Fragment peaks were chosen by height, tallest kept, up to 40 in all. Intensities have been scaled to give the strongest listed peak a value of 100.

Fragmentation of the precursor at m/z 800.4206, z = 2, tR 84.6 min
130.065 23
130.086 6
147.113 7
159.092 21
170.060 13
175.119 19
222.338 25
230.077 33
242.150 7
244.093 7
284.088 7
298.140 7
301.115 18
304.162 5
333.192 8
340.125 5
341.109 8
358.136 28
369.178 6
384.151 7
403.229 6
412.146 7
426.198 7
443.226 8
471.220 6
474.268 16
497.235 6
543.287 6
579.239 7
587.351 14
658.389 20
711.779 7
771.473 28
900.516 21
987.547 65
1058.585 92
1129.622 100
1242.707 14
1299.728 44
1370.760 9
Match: NDAGLAASELALAVER
Confidence: almost certain
Elemental formula: C67H114N20O25 | Matched intensity: 78% | Cleavages seen: 14 of 15 | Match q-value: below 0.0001 | Precursor neutral mass: 1598.827 Da
Peak annotations: {"y1+": 175.119, "y2+": 304.162, "y3+": 403.229, "y4+": 474.268, "y5+": 587.351, "y6+": 658.389, "y7+": 771.473, "y8+": 900.516, "y9+": 987.547, "y10+": 1058.585, "y11+": 1129.622, "y12+": 1242.707, "y13+": 1299.728, "y14+": 1370.760, "b2+": 230.077, "b3+": 301.115, "b4+": 358.136, "b5+": 471.220, "b3-NH3+": 284.088, "b4-H2O+": 340.125, "b4-NH3+": 341.109, "a5+": 443.226, "int. AGL": 242.150, "int. DAG": 244.093}

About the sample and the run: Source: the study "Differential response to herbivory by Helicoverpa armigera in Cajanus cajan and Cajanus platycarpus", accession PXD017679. The biological source of the sample is Cajanus cajan. The sample: material: leaf. The peptides come from proteins digested with trypsin. Tandem mass spectra were obtained on Q Exactive HF.